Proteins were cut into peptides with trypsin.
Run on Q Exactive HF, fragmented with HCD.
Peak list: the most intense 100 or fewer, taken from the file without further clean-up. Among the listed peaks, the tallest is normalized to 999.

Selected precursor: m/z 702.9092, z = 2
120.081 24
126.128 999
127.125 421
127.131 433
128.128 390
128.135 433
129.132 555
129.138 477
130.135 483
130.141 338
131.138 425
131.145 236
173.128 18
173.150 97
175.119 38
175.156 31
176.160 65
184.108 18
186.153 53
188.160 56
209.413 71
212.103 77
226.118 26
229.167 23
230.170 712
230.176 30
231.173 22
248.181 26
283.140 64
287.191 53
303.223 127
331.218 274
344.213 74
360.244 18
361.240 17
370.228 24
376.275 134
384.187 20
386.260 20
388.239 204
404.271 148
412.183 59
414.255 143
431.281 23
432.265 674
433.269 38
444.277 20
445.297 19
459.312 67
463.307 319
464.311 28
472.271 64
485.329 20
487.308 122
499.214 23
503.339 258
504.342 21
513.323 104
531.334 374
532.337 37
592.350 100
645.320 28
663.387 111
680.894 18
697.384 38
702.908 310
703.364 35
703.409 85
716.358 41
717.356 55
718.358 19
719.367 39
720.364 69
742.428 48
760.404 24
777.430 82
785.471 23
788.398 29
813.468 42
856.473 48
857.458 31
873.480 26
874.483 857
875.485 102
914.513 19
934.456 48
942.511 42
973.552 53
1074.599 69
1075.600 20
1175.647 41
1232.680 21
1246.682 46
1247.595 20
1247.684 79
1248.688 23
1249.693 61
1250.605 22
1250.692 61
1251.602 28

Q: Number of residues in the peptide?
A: Peptide length = 9 residues.

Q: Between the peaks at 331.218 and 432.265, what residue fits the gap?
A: A difference of 101.047 is observed; it matches threonine (T), residue mass 101.048.

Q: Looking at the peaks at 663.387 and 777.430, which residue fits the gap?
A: The difference is 114.043, which corresponds to asparagine (N), residue mass 114.043.

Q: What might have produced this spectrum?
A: (+229.16)-TTVPNAESK(+229.16) 99%

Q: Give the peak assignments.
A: 376.275 y1 +K(+229.16) | 463.307 y2 +S | 592.350 y3 +E | 663.387 y4 +A | 777.430 y5 +N | 874.483 y6 +P | 973.552 y7 +V | 1074.599 y8 +T | 331.218 b1 +(+229.16)-T | 432.265 b2 +T | 531.334 b3 +V | 742.428 b5 +PN | 813.468 b6 +A | 942.511 b7 +E | 445.297 y2-H2O | 760.404 y5-NH3 | 856.473 y6-H2O | 857.458 y6-NH3 | 414.255 b2-H2O | 513.323 b3-H2O | 303.223 a1 | 404.271 a2 | 503.339 a3 | 785.471 a6 | 914.513 a7 | 702.908 precursor++ | 184.108 PN-CO internal | 212.103 PN internal | 283.140 PNA internal | 412.183 PNAE internal | 499.214 PNAES internal | 230.170 whole tag | 126.128 reporter ion | 127.125 reporter ion | 127.131 reporter ion | 128.128 reporter ion | 128.135 reporter ion | 129.132 reporter ion | 129.138 reporter ion | 130.135 reporter ion | 130.141 reporter ion | 131.138 reporter ion | 131.145 reporter ion | 231.173 whole tag isotope | 433.269 b2 isotope | 464.311 y2 isotope | 504.342 a3 isotope | 532.337 b3 isotope | 703.409 precursor++ isotope | 875.485 y6 isotope | 1075.600 y8 isotope

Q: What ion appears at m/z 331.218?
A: The peak at m/z 331.218 is b1: the first residue (T), charge 1+.